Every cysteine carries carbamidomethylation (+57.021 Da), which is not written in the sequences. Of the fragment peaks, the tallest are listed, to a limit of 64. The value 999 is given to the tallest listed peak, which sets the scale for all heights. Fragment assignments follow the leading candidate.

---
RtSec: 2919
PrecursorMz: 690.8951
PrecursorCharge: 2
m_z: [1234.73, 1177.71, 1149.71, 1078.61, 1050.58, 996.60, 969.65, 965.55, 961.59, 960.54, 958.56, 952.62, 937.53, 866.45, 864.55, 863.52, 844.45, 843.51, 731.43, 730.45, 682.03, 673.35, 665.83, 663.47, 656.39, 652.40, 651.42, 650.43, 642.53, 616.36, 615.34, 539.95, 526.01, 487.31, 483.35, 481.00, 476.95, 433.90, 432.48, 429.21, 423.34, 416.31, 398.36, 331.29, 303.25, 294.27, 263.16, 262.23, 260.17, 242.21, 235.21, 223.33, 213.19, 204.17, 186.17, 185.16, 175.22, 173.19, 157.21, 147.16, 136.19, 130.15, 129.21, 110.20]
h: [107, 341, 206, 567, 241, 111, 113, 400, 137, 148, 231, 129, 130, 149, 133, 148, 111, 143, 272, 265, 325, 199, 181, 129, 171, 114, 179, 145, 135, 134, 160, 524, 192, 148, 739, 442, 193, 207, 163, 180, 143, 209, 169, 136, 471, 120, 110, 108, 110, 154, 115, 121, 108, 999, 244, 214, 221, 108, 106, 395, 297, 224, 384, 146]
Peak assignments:
- 147.16: y1 +K
- 204.17: y2 +G
- 303.25: y3 +V
- 416.31: y4 +L
- 952.62: y9
- 476.95: y9++
- 642.53: y12++ +SED
- 185.16: b2 +PS
- 429.21: b4 +ED
- 656.39: b6 +AR
- 866.45: b8 +PI
- 433.90: b8++
- 965.55: b9 +V
- 483.35: b9++
- 1078.61: b10 +L
- 539.95: b10++
- 1177.71: b11 +V
- 1234.73: b12 +G
- 129.21: y1-H2O
- 186.17: y2-H2O
- 398.36: y4-H2O
- 157.21: a2
- 937.53: a9
- 1149.71: a11
- 682.03: p-H2O++
Plausible peptides:
1) PSEDARPIVLVGK 99%
Mods: none; Formula: C61H105N17O19; Monoisotopic mass: 1379.7773 Da; Precursor mass error: -1.2 ppm; Share of listed intensity explained: 54%; Bonds covered: 9 of 12; Precursor neutral mass: 1379.776 Da; Cleavage: one end was not made by the enzyme; Stretches of unproven order: E3-D4, A5-R6, P7-I8

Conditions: The sample: organism: Salmonella enterica serovar Typhimurium; material: cells; medium: M9CA medium with glucose. Proteolysis: trypsin. Data acquired on Orbitrap Fusion Lumos. Fragment m/z values are accurate only to about 0.5.